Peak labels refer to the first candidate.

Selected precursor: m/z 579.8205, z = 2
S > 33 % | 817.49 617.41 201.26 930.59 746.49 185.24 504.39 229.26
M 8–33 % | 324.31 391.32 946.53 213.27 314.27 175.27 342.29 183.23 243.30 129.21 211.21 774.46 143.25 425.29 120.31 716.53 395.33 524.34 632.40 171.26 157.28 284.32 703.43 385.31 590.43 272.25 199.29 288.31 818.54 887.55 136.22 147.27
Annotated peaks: y1+ +R = 175.27, y3+ +SE = 391.32, y4+ +L = 504.39, y5+ +I = 617.41, y6+ +E = 746.49, y7+ +A = 817.49, y8+ +L = 930.59, b2+ +EV = 229.26, b3+ +L = 342.29, y1-H2O+ = 157.28, b2-H2O+ = 211.21, b3-H2O+ = 324.31, b4-H2O+ = 395.33, b5-H2O+ = 524.34, a2+ = 201.26, a3+ = 314.27, a4+ = 385.31, y7+ isotope = 818.54
Match: EVLAEILSER
Est. probability: 99%
Mods: none
Precursor mass error: -2.4 ppm
Intensity explained: 66%
Backbone bonds with an ion: 7 of 9
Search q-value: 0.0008
From protein: Uncharacterized protein (SPN3US_0247, G5DEZ0)
Taxon: Salmonella phage
Neutral mass: 1157.626 Da

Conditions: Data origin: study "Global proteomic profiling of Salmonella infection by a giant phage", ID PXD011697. Sample from Salmonella phage SPN3US. Sample details: material: cells; medium: M9CA medium with glucose. The digestion used trypsin. Acquisition instrument: Orbitrap Fusion Lumos. Expect fragment mass errors of up to 0.5 m/z.